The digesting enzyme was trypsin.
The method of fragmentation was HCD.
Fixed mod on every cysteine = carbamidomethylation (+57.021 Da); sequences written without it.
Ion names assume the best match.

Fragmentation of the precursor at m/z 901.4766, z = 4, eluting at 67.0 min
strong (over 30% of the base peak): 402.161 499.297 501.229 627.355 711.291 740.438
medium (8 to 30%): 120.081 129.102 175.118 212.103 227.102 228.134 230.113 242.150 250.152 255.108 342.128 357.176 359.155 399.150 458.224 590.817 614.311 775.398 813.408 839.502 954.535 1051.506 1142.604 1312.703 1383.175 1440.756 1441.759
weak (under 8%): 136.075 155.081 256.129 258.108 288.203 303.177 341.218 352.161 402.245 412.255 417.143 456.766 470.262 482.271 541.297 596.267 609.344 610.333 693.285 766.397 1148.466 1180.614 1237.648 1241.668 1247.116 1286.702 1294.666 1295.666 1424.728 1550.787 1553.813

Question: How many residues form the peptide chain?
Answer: Number of residues: 33.

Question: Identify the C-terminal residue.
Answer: It is arginine (R).

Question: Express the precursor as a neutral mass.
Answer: A neutral mass of 3601.877 Da follows from (m/z − 1.00728) × 4.

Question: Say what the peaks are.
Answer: 175.118 -> y1 | 303.177 -> y2 | 402.245 -> y3 | 499.297 -> y4 | 250.152 -> y4(2+) | 627.355 -> y5 | 740.438 -> y6 | 839.502 -> y7 | 954.535 -> y8 | 590.817 -> y10(2+) | 1237.648 -> y11 | 1294.666 -> y12 | 775.398 -> y15(2+) | 402.161 -> b3 | 501.229 -> b4 | 614.311 -> b5 | 813.408 -> b7 | 482.271 -> y4-17 | 610.333 -> y5-17 | 766.397 -> y15-18(2+) | 255.108 -> b2-18 | 155.081 -> internal PG | 212.103 -> internal GGP | 227.102 -> internal PE | 228.134 -> internal VQ | 230.113 -> internal QE-28 | 242.150 -> internal LQ | 256.129 -> internal PGT | 258.108 -> internal QE | 341.218 -> internal VLQ | 342.128 -> internal PED | 357.176 -> internal QEV | 399.150 -> internal GPED | 412.255 -> internal VLQA | 458.224 -> internal ESQL | 470.262 -> internal QEVL | 1295.666 -> y12 13C

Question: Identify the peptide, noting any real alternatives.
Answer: (carb)-TQEVLQAVAEKVKEESQLPGTGGPEDVLQPVQR (confidence 99%)